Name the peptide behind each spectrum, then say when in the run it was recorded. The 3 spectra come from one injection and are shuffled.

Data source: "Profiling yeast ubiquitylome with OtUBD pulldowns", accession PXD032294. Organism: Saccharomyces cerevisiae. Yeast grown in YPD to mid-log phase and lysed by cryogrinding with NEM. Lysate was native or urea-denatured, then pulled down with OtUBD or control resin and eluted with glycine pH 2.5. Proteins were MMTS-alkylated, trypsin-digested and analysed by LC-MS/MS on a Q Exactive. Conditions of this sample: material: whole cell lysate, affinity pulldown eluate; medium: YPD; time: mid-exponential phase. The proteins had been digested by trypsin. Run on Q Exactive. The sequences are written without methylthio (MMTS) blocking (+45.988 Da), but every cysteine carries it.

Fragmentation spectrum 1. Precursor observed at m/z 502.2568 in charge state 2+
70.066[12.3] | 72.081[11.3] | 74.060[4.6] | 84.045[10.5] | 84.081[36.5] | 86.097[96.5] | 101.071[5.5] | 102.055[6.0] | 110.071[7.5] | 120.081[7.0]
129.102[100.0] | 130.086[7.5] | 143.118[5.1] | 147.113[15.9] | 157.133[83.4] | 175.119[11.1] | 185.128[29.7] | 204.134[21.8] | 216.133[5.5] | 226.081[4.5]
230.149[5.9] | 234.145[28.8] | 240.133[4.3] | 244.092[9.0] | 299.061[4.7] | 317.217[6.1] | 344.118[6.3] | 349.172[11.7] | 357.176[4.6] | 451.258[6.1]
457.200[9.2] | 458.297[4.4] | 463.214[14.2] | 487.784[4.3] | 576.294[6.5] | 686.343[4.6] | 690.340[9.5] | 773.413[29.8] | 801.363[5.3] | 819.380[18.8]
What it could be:
* AIENINN(+0.98)SK - 95%
Marked peaks:
ion	m/z
y_1-H2O	129.102
imm L/I	86.097
a_2	157.133
imm K-NH3	84.081
b_2	185.128
y_2	234.145
y_7	819.380
y_1	147.113
y_4	463.214
y_3	349.172
imm E-H2O	84.045
y_6	690.340
int NINN(+0.98)	457.200
int EN	244.092
y_1-NH3	130.086
y_5	576.294
imm E	102.055
y_2-H2O	216.133
int IEN	357.176
int EN-H2O	226.081
tR = 37.1 min

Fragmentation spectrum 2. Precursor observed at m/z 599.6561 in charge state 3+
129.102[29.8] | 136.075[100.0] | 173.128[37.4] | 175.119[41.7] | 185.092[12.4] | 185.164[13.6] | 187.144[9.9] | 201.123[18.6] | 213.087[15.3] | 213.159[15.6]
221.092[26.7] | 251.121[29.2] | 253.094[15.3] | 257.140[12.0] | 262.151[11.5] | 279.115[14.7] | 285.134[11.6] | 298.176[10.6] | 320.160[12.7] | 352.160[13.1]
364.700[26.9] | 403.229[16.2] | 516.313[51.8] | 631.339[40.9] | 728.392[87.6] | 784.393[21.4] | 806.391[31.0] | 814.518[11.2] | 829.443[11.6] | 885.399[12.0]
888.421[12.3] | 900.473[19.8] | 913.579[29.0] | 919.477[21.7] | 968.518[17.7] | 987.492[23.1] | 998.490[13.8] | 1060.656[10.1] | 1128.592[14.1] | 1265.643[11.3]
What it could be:
* YGVIVHDIATPN(+0.98)LIDR - 99%
Marked peaks:
ion	m/z
imm Y	136.075
y_6	728.392
y_4	516.313
y_1	175.119
y_5	631.339
y_6++	364.700
b_2	221.092
b_7	784.393
y_8	900.473
b_9	968.518
y_3	403.229
int VI	213.159
int PN(+0.98)	213.087
int HD	253.094
y_10	1128.592
int VI-CO	185.164
int VHD	352.160
b_3	320.160
int PN(+0.98)-CO	185.092
y_7	829.443
y_11	1265.643
tR = 121.0 min

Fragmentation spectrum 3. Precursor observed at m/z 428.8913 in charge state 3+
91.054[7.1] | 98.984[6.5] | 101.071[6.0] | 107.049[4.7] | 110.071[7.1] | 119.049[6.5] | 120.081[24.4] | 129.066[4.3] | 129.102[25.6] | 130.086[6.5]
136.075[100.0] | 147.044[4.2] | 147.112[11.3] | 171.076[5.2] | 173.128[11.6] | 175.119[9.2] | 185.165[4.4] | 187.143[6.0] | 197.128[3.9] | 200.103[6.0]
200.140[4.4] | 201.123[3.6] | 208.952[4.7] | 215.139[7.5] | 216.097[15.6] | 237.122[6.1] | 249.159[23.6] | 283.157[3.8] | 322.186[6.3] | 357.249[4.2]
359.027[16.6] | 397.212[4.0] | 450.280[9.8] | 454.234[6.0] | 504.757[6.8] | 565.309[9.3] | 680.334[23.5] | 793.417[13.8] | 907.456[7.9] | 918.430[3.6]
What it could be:
* YLTNIDDKFR - 99%
Marked peaks:
ion	m/z
imm Y	136.075
imm F	120.081
a_2	249.159
y_5	680.334
int TN	216.097
y_6	793.417
y_3	450.280
y_4	565.309
y_1	175.119
y_7	907.456
int LT	215.139
y_8++	504.757
y_2	322.186
int LT-CO	187.143
y_7++	454.234
y_6++	397.212
int LT-H2O	197.128
y_4++	283.157
tR = 80.3 min